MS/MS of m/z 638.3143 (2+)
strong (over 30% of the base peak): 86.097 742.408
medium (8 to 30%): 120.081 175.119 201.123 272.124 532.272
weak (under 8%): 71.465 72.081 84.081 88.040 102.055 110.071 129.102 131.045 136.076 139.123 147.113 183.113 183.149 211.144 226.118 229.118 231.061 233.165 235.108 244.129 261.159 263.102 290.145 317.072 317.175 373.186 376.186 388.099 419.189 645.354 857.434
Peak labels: 86.10 is immonium L/I | 88.04 is immonium D | 102.06 is immonium E | 120.08 is immonium F | 131.05 is a1 | 175.12 is y1 | 183.15 is PI-CO internal | 211.14 is PI internal | 233.17 is LF-CO internal | 235.11 is FD-CO internal | 244.13 is a2 | 261.16 is LF internal | 263.10 is FD internal | 272.12 is b2 | 290.15 is y2 | 376.19 is LFD internal | 419.19 is b3 | 532.27 is y4 | 645.35 is y5 | 742.41 is y6 | 857.43 is b7
Top candidate: (+43.01)-DLFDPIIEDR
P(correct): 85%
Runners-up: other (15%)
Monoisotopic mass: 1274.6143 Da
Matched intensity: 84%
Cleavages seen: 8 of 9
Organism: Homo sapiens
Precursor neutral mass: 1274.614 Da

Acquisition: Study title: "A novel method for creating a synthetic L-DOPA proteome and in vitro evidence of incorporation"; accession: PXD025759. The material is from Homo sapiens. Conditions of this sample: strain: SH-SY5Y; material: cell lysate tryptic digest (pooled, untreated cells); treatment: tyrosinase conversion; dose: tyrosinase:peptide 1:1. The peptides come from proteins digested with trypsin. Which instrument? Q Exactive.